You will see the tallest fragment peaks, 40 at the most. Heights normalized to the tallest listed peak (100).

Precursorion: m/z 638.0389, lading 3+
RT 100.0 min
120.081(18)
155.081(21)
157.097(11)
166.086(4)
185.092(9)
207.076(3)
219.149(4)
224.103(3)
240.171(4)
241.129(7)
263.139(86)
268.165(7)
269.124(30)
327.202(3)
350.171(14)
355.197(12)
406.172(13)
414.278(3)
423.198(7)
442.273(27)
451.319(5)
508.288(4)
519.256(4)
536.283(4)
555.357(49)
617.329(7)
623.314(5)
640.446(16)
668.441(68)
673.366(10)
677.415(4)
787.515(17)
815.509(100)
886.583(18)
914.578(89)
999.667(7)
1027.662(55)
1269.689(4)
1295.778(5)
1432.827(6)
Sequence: [+304.2071]-HLIFVIPGNPGLSPF
How sure: 0.99
Precursor mass error: +0.3 ppm | Intensity explained: 90% | Cleavages seen: 10 of 14 | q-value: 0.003 | Precursor neutral mass: 1911.095 Da | Peptide ends: one end was not made by the enzyme | Residues the ladder does not order: P7-N9, P10-L12
Marked peaks: 815.509 = b(4), 914.578 = b(5), 263.139 = y(2), 668.441 = b(3), 1027.662 = b(6), 555.357 = b(2), 269.124 = internal PGN, 442.273 = b(1), 155.081 = internal PG, 886.583 = a(5), 120.081 = F immonium, 787.515 = a(4), 640.446 = a(3), 350.171 = y(3), 355.197 = internal PGLS, 157.097 = internal SP-CO, 185.092 = internal SP, 423.198 = internal PGNPG, 268.165 = internal IPG, 617.329 = y(6), 999.667 = a(6), 1432.827 = b(11)-NH3, 1295.778 = b(9), 166.086 = y(1), 536.283 = internal PGNPGL, 414.278 = a(1)

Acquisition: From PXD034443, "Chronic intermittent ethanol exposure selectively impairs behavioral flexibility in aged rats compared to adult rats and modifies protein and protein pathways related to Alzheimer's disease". The sample comes from Rattus norvegicus. Sample conditions: material: hippocampus; time: aged (70 weeks old at start); tmt mix: ethanol gavage and water gavage rats; fraction: 24. The digest was prepared with trypsin. MS instrument: Q Exactive HF.